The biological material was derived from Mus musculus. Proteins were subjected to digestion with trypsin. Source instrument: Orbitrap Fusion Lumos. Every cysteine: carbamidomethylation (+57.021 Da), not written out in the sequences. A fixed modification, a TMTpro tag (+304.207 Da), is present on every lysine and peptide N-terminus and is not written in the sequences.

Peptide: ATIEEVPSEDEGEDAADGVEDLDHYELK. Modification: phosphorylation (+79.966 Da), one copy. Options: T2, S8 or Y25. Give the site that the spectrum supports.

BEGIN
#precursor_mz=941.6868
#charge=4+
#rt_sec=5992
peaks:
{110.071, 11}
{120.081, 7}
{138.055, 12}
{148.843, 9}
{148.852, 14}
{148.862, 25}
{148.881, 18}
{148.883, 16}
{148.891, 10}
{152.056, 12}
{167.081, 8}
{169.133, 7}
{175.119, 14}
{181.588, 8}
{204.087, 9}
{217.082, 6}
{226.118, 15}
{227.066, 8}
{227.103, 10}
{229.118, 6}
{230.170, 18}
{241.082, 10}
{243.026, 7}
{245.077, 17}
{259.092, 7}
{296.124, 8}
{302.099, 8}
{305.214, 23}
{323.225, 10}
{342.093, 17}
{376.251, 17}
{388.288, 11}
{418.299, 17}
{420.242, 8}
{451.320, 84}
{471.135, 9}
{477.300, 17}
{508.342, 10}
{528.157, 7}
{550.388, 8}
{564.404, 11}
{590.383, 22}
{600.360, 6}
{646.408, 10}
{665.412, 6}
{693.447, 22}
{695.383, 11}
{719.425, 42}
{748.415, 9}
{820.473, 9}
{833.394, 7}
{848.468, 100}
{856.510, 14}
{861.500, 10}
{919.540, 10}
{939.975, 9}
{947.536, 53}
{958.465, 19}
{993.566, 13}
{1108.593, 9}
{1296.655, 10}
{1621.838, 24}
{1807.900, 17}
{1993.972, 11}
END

Evidence: b4 at 719.425, b5 at 848.468 and b6 at 947.536. Fits S8. Does not fit T2. The fragment evidence, y4 at 856.510, y11 at 1621.838 and y13 at 1807.900, agrees with S8 but not with Y25. S8 is the modified position, so the peptide reads ATIEEVPS[+79.9663]EDEGEDAADGVEDLDHYELK.

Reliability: firm
Annotation:
y1 451.32
y2 564.40
y3 693.45
y4 856.51
y5 993.57
y6 1108.59
y11 1621.84
y13 1807.90
y14²⁺ 939.98
y15 1993.97
b1 376.25
b2 477.30
b3 590.38
b4 719.43
b5 848.47
b6 947.54
y4-NH3²⁺ 420.24
a5 820.47
a6 919.54
internal-ED-CO 217.08
internal-ED-H2O 227.07
internal-EV 229.12
internal-EE-H2O 241.08
internal-ED 245.08
internal-EE 259.09
internal-DEG 302.10
imm H 110.07
intact tag 305.21